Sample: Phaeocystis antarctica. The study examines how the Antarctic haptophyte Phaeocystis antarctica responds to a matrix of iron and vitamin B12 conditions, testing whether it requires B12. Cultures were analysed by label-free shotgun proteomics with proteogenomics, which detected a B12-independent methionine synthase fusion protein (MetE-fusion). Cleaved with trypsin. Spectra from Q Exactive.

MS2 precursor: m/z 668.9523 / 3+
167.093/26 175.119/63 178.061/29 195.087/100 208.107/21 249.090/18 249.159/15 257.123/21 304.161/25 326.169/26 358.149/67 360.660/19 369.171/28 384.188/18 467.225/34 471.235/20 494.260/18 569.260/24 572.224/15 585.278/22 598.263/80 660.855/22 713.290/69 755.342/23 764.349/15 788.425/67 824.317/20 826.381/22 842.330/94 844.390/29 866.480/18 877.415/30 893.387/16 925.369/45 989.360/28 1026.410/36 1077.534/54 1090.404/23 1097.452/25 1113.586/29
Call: GHYLNSTAATM(+15.99)EDMYER
Probability correct: 99%
Mods: oxidation on M11
Formula: C83H125N23O31S2
Error: -0.1 ppm
Share of listed intensity explained: 63%
Bond coverage: 13 of 16
Protein match: Ribulose bisphosphate carboxylase large chain (rbcL, G9FID8)
Position in protein: 241-257
Taxon: Phaeocystis antarctica
Residues whose order the peaks leave open: G1-H2, S6-A8
Peak annotations:
167.093/26[a2+] 175.119/63[y1+] 178.061/29[none] 195.087/100[b2+] 208.107/21[none] 249.090/18[internal TM(+15.99)] 249.159/15[none] 257.123/21[none] 304.161/25[y2+] 326.169/26[none] 358.149/67[b3+] 360.660/19[none] 369.171/28[none] 384.188/18[none] 467.225/34[y3+] 471.235/20[b4+] 494.260/18[none] 569.260/24[none] 572.224/15[y9-H2O++] 585.278/22[b5+] 598.263/80[y4+] 660.855/22[none] 713.290/69[y5+] 755.342/23[b7-H2O+] 764.349/15[none] 788.425/67[none] 824.317/20[y6-H2O+] 826.381/22[b8-H2O+] 842.330/94[y6+] 844.390/29[b8+] 866.480/18[none] 877.415/30[none] 893.387/16[none] 925.369/45[y7-CH4SO+] 989.360/28[y7+] 1026.410/36[none] 1077.534/54[none] 1090.404/23[y8+] 1097.452/25[y9-CH4SO+] 1113.586/29[none]